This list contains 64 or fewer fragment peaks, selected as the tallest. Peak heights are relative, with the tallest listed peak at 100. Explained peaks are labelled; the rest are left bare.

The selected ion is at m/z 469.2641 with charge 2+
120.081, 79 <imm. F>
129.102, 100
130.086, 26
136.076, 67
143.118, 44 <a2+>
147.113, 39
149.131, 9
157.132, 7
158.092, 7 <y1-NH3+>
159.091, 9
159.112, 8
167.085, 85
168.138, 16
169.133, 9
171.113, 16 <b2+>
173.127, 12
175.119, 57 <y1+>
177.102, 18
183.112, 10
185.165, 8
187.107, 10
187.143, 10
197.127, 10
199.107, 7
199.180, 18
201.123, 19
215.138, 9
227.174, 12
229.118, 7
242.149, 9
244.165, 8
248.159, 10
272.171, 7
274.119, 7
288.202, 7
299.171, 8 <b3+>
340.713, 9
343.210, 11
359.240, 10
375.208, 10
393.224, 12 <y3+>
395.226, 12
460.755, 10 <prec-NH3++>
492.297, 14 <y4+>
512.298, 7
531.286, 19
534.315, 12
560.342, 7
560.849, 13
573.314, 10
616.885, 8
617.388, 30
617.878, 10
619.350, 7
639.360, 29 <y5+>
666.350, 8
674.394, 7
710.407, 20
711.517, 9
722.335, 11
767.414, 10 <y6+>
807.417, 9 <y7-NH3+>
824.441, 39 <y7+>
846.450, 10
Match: IGQFVFAR
Certainty: 99%
Other possibilities: none found
PTMs: none
Calculated mass: 936.5181 Da
Precursor mass error: -4.8 ppm
Bonds covered: 6 of 7
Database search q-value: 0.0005
Order not shown by the fragments: F6-A7

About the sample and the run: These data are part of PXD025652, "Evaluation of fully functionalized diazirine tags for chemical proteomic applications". Species: Homo sapiens. Peptides were generated by digestion with trypsin. Mass spectrometer: Orbitrap Fusion Lumos. Fragmentation method: HCD.